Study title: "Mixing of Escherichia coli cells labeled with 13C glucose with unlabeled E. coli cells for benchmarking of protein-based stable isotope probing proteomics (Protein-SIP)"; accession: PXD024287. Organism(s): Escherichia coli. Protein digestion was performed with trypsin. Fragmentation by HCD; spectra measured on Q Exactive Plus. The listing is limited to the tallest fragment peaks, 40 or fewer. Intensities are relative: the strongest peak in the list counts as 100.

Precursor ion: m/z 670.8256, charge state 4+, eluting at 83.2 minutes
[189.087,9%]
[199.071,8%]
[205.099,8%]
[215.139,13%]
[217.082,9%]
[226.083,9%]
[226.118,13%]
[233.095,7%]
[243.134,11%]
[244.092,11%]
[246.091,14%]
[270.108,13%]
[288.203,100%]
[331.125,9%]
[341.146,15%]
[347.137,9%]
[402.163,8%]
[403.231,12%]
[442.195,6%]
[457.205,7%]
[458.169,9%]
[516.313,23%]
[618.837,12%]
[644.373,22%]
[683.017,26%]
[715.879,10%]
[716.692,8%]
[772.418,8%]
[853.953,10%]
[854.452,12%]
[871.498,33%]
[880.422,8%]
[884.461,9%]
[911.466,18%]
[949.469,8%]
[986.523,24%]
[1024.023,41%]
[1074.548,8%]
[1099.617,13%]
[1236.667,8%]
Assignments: 288.203 -> y2 +LR, 403.231 -> y3 +D, 516.313 -> y4 +L, 644.373 -> y5 +Q, 871.498 -> y7 +NL, 986.523 -> y8 +N[Deamidated], 1099.617 -> y9 +L, 1236.667 -> y10 +H, 618.837 -> y10^2, 715.879 -> y12^2 +GH, 772.418 -> y13^2 +I, 853.953 -> y14^2 +Y, 911.466 -> y15^2 +D, 1024.023 -> y17^2 +PQ, 683.017 -> y17^3, 1074.548 -> y18^2 +T, 716.692 -> y18^3, 402.163 -> b4, 270.108 -> b3-H2O, 189.087 -> internal SE-CO, 199.071 -> internal SE-H2O, 205.099 -> internal MT-CO, 217.082 -> internal SE, 226.083 -> internal EN-H2O, 226.118 -> internal PQ, 233.095 -> internal MT, 244.092 -> internal EN, 246.091 -> internal NM, 331.125 -> internal SEN, 341.146 -> internal PQD, 347.137 -> internal NMT, 442.195 -> internal TPQD, 854.452 -> y14^2+i
Ranked matches:
1. ASENMTPQDYIGHHLN[Deamidated]NLQLDLR: 98%
Mods: deamidation on N16 | Calculated mass: 2679.2711 Da | Backbone bonds with an ion: 15 of 22 | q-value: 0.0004 | From protein: ATP synthase subunit a (atpB, P0AB99) | Position in protein: 2-24 | Observed mass: 2679.273 Da | Order not fixed by the main ion series: A1-N4, P7-Q8, G12-H13, N17-L18, L22-R23